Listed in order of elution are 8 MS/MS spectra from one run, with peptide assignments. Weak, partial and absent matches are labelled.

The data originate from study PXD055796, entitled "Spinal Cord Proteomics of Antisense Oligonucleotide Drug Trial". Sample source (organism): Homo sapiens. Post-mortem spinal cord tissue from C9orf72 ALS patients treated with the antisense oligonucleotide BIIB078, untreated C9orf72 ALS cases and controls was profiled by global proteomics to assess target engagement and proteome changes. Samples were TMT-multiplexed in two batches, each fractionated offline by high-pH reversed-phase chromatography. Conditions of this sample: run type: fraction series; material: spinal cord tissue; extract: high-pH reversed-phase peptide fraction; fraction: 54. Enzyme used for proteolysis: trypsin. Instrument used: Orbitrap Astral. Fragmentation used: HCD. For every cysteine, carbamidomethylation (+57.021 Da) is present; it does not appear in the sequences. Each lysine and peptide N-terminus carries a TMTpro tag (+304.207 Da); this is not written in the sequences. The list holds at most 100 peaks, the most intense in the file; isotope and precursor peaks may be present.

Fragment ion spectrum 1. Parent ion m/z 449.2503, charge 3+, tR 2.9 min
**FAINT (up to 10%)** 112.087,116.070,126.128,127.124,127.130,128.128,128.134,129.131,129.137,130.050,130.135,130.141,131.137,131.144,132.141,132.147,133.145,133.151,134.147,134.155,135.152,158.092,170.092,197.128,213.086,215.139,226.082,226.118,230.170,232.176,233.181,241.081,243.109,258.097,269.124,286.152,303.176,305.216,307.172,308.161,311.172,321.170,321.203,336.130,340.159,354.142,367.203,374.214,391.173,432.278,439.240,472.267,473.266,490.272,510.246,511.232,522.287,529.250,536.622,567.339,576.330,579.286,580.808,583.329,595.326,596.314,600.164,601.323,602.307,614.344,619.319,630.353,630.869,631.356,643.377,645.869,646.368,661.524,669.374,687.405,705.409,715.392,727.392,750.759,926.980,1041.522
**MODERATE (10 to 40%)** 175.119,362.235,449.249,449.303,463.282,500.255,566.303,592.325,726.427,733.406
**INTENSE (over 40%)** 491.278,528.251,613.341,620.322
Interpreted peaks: 112.087 = imm(R-NH3); 126.128 = reporter; 127.124 = reporter; 127.130 = reporter; 128.128 = reporter; 128.134 = reporter; 129.131 = reporter; 129.137 = reporter; 130.135 = reporter; 130.141 = reporter; 131.137 = reporter; 131.144 = reporter; 132.141 = reporter; 132.147 = reporter; 133.145 = reporter; 133.151 = reporter; 134.147 = reporter; 134.155 = reporter; 135.152 = reporter; 158.092 = y1-NH3; 175.119 = y1; 286.152 = y2-NH3; 303.176 = y2; 305.216 = tag ion; 307.172 = y6++; 311.172 = internal LS(-h2o)GA; 362.235 = b1; 374.214 = y3; 449.249 = prec+++; 463.282 = a2; 491.278 = b2; 500.255 = y5; 592.325 = a3; 595.326 = y6-H2O; 596.314 = y6-NH3; 602.307 = b3-H2O; 613.341 = y6; 614.344 = y6 iso1; 620.322 = b3; 705.409 = a4; 715.392 = b4-H2O; 726.427 = y7; 733.406 = b4
Match: GEEILS(-h2o)GAQR
Certainty: fairly confident

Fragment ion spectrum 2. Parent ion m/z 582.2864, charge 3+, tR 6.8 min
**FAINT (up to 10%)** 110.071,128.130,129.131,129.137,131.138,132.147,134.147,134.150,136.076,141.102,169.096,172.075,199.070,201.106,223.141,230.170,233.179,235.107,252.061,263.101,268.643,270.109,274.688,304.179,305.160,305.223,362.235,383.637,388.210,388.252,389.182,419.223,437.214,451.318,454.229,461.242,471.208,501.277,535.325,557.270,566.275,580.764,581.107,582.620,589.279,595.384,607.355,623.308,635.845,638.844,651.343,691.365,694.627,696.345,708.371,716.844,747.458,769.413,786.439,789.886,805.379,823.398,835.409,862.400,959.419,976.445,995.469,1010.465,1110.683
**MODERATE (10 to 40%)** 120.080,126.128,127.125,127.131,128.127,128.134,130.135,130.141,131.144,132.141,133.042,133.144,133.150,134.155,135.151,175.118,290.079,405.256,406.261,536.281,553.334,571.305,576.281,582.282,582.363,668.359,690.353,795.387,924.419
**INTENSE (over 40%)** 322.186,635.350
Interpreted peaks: 120.080 = imm(F); 126.128 = reporter; 127.125 = reporter; 127.131 = reporter; 128.127 = reporter; 128.130 = reporter; 128.134 = reporter; 129.131 = reporter; 129.137 = reporter; 130.135 = reporter; 130.141 = reporter; 131.138 = reporter; 131.144 = reporter; 132.141 = reporter; 132.147 = reporter; 133.144 = reporter; 133.150 = reporter; 134.147 = reporter; 134.150 = reporter; 134.155 = reporter; 135.151 = reporter; 175.118 = y1; 304.179 = y2-H2O; 305.160 = y2-NH3; 322.186 = y2; 406.261 = b1; 437.214 = y3; 535.325 = b2-H2O; 553.334 = b2; 576.281 = prec-H2O+++; 582.282 = prec+++; 582.620 = prec+++ iso1; 651.343 = y5; 668.359 = b3; 690.353 = y6-H2O; 708.371 = y6; 769.413 = b4; 805.379 = y7; 862.400 = y8; 959.419 = y9-NH3; 976.445 = y9
Match: TFDTNGD(-h2o)GTIDFR
Certainty: leaning
Not ruled out: TFDTNGDGT(-h2o)IDFR, doubtful

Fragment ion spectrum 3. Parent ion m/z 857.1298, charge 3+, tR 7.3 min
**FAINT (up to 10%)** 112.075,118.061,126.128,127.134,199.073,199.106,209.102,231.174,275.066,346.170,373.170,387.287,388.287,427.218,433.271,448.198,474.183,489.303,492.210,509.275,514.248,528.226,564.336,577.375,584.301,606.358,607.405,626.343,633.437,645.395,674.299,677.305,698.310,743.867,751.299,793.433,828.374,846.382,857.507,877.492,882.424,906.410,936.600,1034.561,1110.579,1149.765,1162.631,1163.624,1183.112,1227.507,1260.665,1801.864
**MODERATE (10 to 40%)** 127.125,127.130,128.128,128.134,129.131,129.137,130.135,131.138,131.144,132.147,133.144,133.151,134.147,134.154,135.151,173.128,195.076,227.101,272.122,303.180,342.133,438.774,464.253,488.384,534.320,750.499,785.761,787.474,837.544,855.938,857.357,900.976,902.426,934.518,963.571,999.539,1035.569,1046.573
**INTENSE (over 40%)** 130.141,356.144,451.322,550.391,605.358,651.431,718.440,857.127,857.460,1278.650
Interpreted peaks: 126.128 = reporter; 127.125 = reporter; 127.130 = reporter; 127.134 = reporter; 128.128 = reporter; 128.134 = reporter; 129.131 = reporter; 129.137 = reporter; 130.135 = reporter; 130.141 = reporter; 131.138 = reporter; 131.144 = reporter; 132.147 = reporter; 133.144 = reporter; 133.151 = reporter; 134.147 = reporter; 134.154 = reporter; 135.151 = reporter; 199.106 = internal PE-CO; 227.101 = internal PE; 356.144 = internal PEE; 433.271 = b1; 451.322 = y1; 474.183 = internal ETQD; 534.320 = b2; 550.391 = y2; 605.358 = b3; 606.358 = b3 iso1; 633.437 = y3-H2O; 651.431 = y3; 718.440 = b4; 750.499 = y4; 787.474 = b5-H2O; 837.544 = y5; 934.518 = b6; 936.600 = y6; 1035.569 = b7; 1278.650 = b9; 1801.864 = b14-H2O
Match: QTALSETQDPEEVSVTVK
Certainty: confident

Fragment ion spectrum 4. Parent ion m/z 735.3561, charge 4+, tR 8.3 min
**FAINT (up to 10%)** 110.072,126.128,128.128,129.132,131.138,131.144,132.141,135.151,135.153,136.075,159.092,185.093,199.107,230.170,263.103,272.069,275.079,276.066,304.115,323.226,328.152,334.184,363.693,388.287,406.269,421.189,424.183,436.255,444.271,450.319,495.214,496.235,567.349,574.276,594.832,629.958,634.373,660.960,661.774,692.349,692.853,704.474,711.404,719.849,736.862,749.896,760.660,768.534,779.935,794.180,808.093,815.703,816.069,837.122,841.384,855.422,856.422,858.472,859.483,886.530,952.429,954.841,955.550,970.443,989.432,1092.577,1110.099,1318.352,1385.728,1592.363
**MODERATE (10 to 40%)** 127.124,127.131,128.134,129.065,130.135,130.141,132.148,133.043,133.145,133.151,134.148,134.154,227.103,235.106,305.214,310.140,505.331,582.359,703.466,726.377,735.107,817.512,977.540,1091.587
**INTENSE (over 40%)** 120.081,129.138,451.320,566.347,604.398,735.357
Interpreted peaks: 120.081 = imm(F); 126.128 = reporter; 127.124 = reporter; 127.131 = reporter; 128.128 = reporter; 128.134 = reporter; 129.132 = reporter; 129.138 = reporter; 130.135 = reporter; 130.141 = reporter; 131.138 = reporter; 131.144 = reporter; 132.141 = reporter; 132.148 = reporter; 133.043 = imm(C(cam)); 133.145 = reporter; 133.151 = reporter; 134.148 = reporter; 134.154 = reporter; 135.151 = reporter; 135.153 = reporter; 199.107 = internal PE-CO; 227.103 = internal PE; 235.106 = internal DF-CO; 263.103 = internal DF; 275.079 = internal NC; 276.066 = internal CD; 304.115 = internal STD; 305.214 = tag ion; 310.140 = internal PET-H2O; 328.152 = internal PET; 363.693 = y3++; 451.320 = y1; 505.331 = b2; 566.347 = y2; 567.349 = y2 iso1; 604.398 = b3; 703.466 = b4; 704.474 = b4 iso1; 726.377 = y3; 735.107 = prec++++; 735.357 = prec++++ iso1; 817.512 = b5; 855.422 = y4; 856.422 = y4 iso1; 952.429 = y5-H2O; 970.443 = y5; 977.540 = b6; 1091.587 = b7
Match: TVVVNCNPETVSTDFDECDK as its M+1 isotope
Certainty: confident

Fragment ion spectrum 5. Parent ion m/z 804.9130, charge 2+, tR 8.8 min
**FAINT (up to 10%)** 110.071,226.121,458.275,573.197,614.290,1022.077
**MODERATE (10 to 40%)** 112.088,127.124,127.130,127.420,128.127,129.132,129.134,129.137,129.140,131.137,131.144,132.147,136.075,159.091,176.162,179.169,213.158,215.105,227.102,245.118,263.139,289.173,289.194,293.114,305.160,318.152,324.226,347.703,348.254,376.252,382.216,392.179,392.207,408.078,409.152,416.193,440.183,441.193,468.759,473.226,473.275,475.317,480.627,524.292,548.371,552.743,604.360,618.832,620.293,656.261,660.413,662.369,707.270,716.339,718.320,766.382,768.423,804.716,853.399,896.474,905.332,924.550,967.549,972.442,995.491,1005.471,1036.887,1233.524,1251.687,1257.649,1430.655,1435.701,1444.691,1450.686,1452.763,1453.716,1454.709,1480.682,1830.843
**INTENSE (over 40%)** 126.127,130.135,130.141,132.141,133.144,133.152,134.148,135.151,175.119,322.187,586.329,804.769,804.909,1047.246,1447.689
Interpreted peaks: 112.088 = imm(R-NH3); 126.127 = reporter; 127.124 = reporter; 127.130 = reporter; 128.127 = reporter; 129.132 = reporter; 129.134 = reporter; 129.137 = reporter; 129.140 = reporter; 130.135 = reporter; 130.141 = reporter; 131.137 = reporter; 131.144 = reporter; 132.141 = reporter; 132.147 = reporter; 133.144 = reporter; 133.152 = reporter; 134.148 = reporter; 135.151 = reporter; 136.075 = imm(Y); 175.119 = y1; 305.160 = y2-NH3; 322.187 = y2; 348.254 = a1; 376.252 = b1; 475.317 = b2; 604.360 = b3; 614.290 = y4; 804.909 = prec++; 896.474 = b5; 1005.471 = y7
Match: AVEEYVYEFR
Certainty: confident

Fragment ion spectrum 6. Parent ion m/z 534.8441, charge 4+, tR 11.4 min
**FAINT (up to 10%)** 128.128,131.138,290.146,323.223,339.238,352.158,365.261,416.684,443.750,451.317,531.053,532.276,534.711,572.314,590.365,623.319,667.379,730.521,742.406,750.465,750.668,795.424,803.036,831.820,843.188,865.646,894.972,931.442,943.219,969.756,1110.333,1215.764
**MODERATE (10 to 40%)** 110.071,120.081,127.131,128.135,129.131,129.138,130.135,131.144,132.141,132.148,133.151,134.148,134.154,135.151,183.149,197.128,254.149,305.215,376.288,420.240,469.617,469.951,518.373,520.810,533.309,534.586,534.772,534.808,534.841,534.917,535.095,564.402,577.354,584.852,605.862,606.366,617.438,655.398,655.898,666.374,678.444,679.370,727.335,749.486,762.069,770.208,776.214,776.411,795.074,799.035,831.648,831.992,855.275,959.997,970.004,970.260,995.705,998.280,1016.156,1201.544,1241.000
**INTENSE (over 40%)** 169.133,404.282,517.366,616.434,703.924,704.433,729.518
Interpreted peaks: 110.071 = imm(H); 127.131 = reporter; 128.128 = reporter; 128.135 = reporter; 129.131 = reporter; 129.138 = reporter; 130.135 = reporter; 131.138 = reporter; 131.144 = reporter; 132.141 = reporter; 132.148 = reporter; 133.151 = reporter; 134.148 = reporter; 134.154 = reporter; 135.151 = reporter; 254.149 = internal PVG; 305.215 = tag ion; 376.288 = a1; 404.282 = b1; 451.317 = y1; 469.617 = y11+++; 469.951 = y11+++ iso1; 517.366 = b2; 518.373 = b2 iso1; 520.810 = y7++; 564.402 = y2; 577.354 = y8++; 605.862 = y9++; 606.366 = y9++ iso1; 616.434 = b3; 617.438 = b3 iso1; 655.398 = y10++; 655.898 = y10++ iso1; 678.444 = y3; 703.924 = y11++; 729.518 = b4; 730.521 = b4 iso1; 749.486 = y4
Match: VIVIPVGIGPHANLK as its M+1 isotope
Certainty: confident

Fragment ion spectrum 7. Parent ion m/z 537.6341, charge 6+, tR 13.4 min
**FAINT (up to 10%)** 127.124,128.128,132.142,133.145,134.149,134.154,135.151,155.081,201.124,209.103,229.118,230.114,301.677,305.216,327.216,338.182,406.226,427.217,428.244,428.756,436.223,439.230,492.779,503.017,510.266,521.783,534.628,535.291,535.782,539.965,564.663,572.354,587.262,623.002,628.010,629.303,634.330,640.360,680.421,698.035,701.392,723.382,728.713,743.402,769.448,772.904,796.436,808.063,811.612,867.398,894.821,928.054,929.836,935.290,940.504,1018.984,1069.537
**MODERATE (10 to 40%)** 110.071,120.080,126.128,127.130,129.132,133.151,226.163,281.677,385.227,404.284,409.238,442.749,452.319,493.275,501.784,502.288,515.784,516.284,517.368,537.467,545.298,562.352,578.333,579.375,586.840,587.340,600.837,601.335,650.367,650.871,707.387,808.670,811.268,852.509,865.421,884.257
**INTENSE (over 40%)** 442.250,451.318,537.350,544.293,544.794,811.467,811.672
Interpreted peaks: 110.071 = imm(H); 120.080 = imm(F); 126.128 = reporter; 127.124 = reporter; 127.130 = reporter; 128.128 = reporter; 129.132 = reporter; 132.142 = reporter; 133.145 = reporter; 133.151 = reporter; 134.149 = reporter; 134.154 = reporter; 135.151 = reporter; 201.124 = internal TV; 209.103 = internal HA; 226.163 = y1++; 229.118 = internal VE; 230.114 = internal TQ; 281.677 = y2-NH3++; 338.182 = internal TVH; 385.227 = b4++; 404.284 = b1; 439.230 = internal TTVH; 442.250 = b5++; 442.749 = b5++ iso1; 451.318 = y1; 452.319 = y1 iso1; 515.784 = b6++; 516.284 = b6++ iso1; 517.368 = b2; 534.628 = prec-NH3^6; 535.291 = b7-H2O++; 535.782 = b7-NH3++; 537.467 = prec^6; 544.293 = b7++; 544.794 = b7++ iso1; 545.298 = b7++ iso2; 562.352 = y2-NH3; 578.333 = y8-H2O++; 579.375 = y2; 600.837 = b8++; 601.335 = b8++ iso1; 650.367 = b9++; 650.871 = b9++ iso1; 680.421 = y3; 728.713 = b17+++; 743.402 = b11++; 769.448 = b4; 852.509 = y5
Match: VIHDNFGIVEGLM(ox)TTVHAITATQK as its M+1 isotope
Certainty: confident

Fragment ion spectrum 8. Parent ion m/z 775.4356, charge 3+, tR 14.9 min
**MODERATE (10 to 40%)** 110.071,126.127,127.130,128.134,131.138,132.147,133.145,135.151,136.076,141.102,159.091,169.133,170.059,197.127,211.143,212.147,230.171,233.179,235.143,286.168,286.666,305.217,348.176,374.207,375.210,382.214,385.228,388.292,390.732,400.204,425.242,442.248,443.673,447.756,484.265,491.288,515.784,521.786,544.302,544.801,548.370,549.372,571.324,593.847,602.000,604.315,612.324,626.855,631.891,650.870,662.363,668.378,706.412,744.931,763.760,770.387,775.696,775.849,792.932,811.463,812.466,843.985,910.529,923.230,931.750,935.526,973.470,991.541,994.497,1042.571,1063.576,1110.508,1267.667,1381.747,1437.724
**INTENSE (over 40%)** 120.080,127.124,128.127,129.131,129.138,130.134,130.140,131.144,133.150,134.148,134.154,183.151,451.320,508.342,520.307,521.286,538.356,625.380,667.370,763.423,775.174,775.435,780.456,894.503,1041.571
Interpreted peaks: 120.080 = imm(F); 126.127 = reporter; 127.124 = reporter; 127.130 = reporter; 128.127 = reporter; 128.134 = reporter; 129.131 = reporter; 129.138 = reporter; 130.134 = reporter; 130.140 = reporter; 131.138 = reporter; 131.144 = reporter; 132.147 = reporter; 133.145 = reporter; 133.150 = reporter; 134.148 = reporter; 134.154 = reporter; 135.151 = reporter; 136.076 = imm(Y); 159.091 = imm(W); 305.217 = tag ion; 374.207 = internal PIY; 451.320 = y1; 520.307 = b2; 538.356 = y2; 593.847 = y7++; 625.380 = y3; 667.370 = b3; 668.378 = b3 iso1; 763.423 = b4-NH3; 775.435 = prec+++; 780.456 = b4; 811.463 = y4; 812.466 = y4 iso1; 894.503 = b5; 910.529 = y5; 1041.571 = b6; 1042.571 = b6 iso1
Match: SQFINFPIYVWSSK
Certainty: confident